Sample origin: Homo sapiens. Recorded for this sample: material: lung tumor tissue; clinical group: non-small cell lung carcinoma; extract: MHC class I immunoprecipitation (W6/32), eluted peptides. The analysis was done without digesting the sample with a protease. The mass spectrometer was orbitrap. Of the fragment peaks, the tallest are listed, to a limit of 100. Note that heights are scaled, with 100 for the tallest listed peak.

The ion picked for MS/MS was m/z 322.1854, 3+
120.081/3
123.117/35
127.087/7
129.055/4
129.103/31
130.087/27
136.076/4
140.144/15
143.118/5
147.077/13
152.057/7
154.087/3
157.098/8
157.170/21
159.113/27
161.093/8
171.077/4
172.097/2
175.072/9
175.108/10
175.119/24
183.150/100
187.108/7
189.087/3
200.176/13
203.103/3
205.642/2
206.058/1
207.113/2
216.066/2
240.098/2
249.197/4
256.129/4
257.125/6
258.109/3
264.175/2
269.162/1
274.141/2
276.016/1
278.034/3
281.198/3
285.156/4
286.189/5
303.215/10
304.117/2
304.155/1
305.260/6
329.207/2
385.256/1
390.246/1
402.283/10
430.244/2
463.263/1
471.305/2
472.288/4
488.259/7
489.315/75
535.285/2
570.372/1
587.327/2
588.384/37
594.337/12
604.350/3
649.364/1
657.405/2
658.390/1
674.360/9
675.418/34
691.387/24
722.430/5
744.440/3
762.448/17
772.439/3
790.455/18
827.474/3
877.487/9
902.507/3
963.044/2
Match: TTSSVSVKR
Assignment confidence: 0.99
Not ruled out: -
PTMs: none; Molecular formula: C39H73N13O15; Error: -0.6 ppm; Explained intensity: 33%; Backbone bonds with an ion: 7 of 8; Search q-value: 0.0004; Taxon: Homo sapiens; Precursor neutral mass: 963.534 Da; Order not shown by the fragments: none
Peak identities:
175.119	y1
303.215	y2
402.283	y3
489.315	y4
588.384	y5
675.418	y6
762.448	y7
203.103	b2
286.189	y2-NH3
385.256	y3-NH3
471.305	y4-H2O
472.288	y4-NH3
570.372	y5-H2O
657.405	y6-H2O
658.390	y6-NH3
329.207	y6-H2O²⁺
744.440	y7-H2O
175.108	a2
256.129	int. SSV-H2O
274.141	int. SSV